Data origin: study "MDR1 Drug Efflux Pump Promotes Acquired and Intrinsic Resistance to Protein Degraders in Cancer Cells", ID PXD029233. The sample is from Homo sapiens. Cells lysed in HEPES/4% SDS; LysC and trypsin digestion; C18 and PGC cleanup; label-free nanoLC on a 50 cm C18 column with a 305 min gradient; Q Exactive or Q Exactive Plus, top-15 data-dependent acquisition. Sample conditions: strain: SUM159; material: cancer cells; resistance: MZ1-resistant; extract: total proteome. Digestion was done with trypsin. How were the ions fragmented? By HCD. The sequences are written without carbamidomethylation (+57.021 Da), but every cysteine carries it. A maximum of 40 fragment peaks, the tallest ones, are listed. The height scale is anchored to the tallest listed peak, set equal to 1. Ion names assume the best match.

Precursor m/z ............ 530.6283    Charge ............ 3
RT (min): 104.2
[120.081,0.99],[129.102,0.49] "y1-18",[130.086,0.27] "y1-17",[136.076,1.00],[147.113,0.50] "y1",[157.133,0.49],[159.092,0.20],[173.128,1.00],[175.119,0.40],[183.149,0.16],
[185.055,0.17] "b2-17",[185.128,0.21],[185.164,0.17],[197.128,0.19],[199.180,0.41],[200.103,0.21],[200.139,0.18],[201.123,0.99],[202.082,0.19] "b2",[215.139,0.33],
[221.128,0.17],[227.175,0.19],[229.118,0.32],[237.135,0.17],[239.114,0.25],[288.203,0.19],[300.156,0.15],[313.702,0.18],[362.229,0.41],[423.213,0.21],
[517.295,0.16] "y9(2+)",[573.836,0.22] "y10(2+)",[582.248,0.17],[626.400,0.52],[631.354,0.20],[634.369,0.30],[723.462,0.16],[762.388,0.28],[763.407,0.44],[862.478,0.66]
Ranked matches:
1) SNEILTAIIQGM[Oxidation]RK: 0.90
Elemental formula: C67H120N20O22S; Error: +1.5 ppm; Explained intensity: 14%; Backbone bonds with an ion: 4 of 13; Source protein: Importin subunit beta-1 (KPNB1, Q14974); Protein positions: 170-183; Taxon: Homo sapiens; Residues whose order the peaks leave open: S1-N2, E3-I4, T6-R13